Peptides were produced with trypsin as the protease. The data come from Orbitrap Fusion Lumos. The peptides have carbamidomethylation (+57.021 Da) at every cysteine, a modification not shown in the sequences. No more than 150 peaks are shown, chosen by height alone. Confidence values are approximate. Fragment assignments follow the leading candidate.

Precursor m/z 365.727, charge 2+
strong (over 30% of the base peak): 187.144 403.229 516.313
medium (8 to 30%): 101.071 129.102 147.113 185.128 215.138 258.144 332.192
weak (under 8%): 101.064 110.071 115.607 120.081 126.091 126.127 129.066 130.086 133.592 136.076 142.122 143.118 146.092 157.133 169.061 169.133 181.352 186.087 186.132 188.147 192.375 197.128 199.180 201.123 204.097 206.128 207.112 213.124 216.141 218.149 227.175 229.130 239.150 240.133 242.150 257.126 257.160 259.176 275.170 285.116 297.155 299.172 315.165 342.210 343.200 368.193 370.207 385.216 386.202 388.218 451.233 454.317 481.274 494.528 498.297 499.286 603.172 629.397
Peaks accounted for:
147.11: y1 +K
275.17: y2 +Q
332.19: y3 +G
403.23: y4 +A
516.31: y5 +I
629.40: y6 +L
215.14: b2 +TL
129.10: y1-H2O
130.09: y1-NH3
257.16: y2-H2O
258.14: y2-NH3
315.17: y3-NH3
385.22: y4-H2O
386.20: y4-NH3
499.29: y5-NH3
197.13: b2-H2O
187.14: a2
129.07: internal-AG
157.13: internal-IA-CO
185.13: internal-IA
186.09: internal-GQ
199.18: internal-LI-CO
227.18: internal-LI
242.15: internal-IAG
257.13: internal-AGQ
370.21: internal-IAGQ
101.07: Imm-Q
186.13: internal-IA isotope
188.15: a2 isotope
216.14: b2 isotope
Top candidate: TLIAGQK [near certain, 99%]
Modifications: none; Calculated monoisotopic mass: 729.4385 Da; Share of listed intensity explained: 87%; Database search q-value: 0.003; Precursor neutral mass: 729.439 Da; Order taken from the database: none